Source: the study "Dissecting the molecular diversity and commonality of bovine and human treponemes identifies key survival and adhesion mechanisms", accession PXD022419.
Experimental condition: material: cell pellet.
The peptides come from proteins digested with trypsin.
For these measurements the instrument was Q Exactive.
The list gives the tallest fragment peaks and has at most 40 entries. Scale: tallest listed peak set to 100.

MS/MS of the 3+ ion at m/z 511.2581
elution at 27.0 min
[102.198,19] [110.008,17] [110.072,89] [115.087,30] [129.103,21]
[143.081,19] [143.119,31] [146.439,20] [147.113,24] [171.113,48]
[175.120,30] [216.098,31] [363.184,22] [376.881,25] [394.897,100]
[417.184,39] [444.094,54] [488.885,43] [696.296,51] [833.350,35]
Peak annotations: imm H at 110.072 | y6 at 696.296 | y7^2 at 417.184 | y7 at 833.350 | y1 at 175.120 | a2 at 115.087 | b2 at 143.081
Top candidate: AAVAVTSVHDSSTMR [fairly confident]
Precursor error: +4.2 ppm | Matched intensity: 39% | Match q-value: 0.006 | Protein: 4-alpha-glucanotransferase (HMPREF9195_00894, A0AA87NV42) | Position in protein: 542-556 | Observed mass: 1530.752 Da | Order taken from the database: V3-V8, D10-M14